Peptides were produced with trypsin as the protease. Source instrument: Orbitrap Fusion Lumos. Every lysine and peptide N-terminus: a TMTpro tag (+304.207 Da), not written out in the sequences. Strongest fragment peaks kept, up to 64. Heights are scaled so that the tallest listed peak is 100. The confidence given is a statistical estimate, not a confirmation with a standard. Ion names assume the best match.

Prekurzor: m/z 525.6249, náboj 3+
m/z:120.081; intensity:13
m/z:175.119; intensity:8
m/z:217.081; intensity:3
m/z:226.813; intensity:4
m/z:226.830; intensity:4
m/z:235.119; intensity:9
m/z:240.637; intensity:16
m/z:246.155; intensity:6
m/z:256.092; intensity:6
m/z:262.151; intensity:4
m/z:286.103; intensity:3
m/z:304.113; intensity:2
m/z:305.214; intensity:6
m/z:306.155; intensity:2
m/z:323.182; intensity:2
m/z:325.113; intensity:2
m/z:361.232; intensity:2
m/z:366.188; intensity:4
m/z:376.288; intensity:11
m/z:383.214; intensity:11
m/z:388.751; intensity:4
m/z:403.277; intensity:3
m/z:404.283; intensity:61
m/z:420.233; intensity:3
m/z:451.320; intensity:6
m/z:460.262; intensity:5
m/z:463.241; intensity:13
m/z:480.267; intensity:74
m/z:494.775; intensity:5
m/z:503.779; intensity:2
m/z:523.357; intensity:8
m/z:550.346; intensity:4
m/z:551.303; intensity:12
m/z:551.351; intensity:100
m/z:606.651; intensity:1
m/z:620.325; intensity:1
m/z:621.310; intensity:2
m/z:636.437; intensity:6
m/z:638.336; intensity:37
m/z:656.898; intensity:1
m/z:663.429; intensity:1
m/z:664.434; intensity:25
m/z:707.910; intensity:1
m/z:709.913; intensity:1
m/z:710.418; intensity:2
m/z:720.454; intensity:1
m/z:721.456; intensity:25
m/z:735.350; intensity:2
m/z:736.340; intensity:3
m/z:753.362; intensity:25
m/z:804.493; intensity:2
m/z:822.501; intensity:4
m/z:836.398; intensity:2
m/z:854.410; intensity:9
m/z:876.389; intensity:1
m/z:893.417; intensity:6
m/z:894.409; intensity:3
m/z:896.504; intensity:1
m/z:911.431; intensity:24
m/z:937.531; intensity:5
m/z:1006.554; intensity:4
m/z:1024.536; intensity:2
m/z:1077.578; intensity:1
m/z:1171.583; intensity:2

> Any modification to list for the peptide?
Negative.

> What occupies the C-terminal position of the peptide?
Residue: arginine (R).

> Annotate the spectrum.
y1 +R (175.119); y2 +A (246.155); y3 +H (383.214); y4 +P (480.267); y4²⁺ (240.637); y5 +A (551.303); y6 +S (638.336); y7 +D (753.362); y8 +T (854.410); y9 +G (911.431); y11 +FL (1171.583); b1 +V (404.283); b2 +F (551.351); b3 +L (664.434); b4 +G (721.456); b5 +T (822.501); b6 +D (937.531); y3-NH3 (366.188); y4-NH3 (463.241); y6-H2O (620.325); y6-NH3 (621.310); y7-H2O (735.350); y7-NH3 (736.340); y8-H2O (836.398); y9-H2O (893.417); y9-NH3 (894.409); b5-H2O (804.493); b7-H2O (1006.554); b8-H2O (1077.578); a1 (376.288); a2 (523.357); a3 (636.437); TD internal (217.081); PH internal (235.119); TDS-H2O internal (286.103); TDS internal (304.113); APH internal (306.155); imm. F (120.081); tag ion (305.214)

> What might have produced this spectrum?
1. VFLGTDSAPHAR, probability 0.99

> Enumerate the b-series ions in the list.
b1, b2, b3, b4, b5 and b6.

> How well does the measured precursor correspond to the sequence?
The m/z should be 525.6252 in theory, so the error is -0.5 ppm.